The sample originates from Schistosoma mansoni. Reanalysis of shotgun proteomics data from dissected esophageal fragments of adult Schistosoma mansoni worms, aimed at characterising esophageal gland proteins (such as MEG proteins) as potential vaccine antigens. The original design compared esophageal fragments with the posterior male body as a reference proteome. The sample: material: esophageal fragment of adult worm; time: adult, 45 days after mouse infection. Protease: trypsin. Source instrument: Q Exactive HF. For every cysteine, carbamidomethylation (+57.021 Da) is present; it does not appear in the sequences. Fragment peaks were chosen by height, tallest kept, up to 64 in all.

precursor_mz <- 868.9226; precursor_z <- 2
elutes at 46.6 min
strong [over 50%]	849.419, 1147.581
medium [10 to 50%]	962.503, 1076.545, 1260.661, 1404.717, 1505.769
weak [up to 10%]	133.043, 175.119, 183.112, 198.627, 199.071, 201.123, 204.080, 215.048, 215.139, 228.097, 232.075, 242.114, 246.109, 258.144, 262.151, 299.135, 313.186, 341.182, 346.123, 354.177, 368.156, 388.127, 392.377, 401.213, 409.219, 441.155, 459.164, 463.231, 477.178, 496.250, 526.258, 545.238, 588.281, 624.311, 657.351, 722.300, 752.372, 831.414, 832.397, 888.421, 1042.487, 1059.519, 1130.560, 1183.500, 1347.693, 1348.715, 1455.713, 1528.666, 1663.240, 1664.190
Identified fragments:
m/z 175.12: y1
m/z 262.15: y2
m/z 409.22: y3
m/z 496.25: y4
m/z 624.31: y5
m/z 752.37: y6
m/z 849.42: y7
m/z 962.50: y8
m/z 1076.55: y9
m/z 1147.58: y10
m/z 1260.66: y11
m/z 1347.69: y12
m/z 1404.72: y13
m/z 1505.77: y14
m/z 232.08: b2
m/z 477.18: b5
m/z 888.42: b9
m/z 831.41: y7-H2O
m/z 832.40: y7-NH3
m/z 1059.52: y9-NH3
m/z 1130.56: y10-NH3
m/z 459.16: b5-H2O
m/z 204.08: a2
m/z 183.11: internal-SI-H2O
m/z 201.12: internal-SI
m/z 228.10: internal-TGS-H2O
m/z 246.11: internal-TGS
m/z 258.14: internal-GSI
m/z 354.18: internal-PQQ
m/z 588.28: internal-PQQSF
m/z 133.04: imm(C(cam))
Candidate sequences:
  ACTGSIANLPQQSFSR, 99%
Bonds covered: 14 of 15
Measured neutral mass: 1735.831 Da
Order not fixed by the main ion series: A1-C2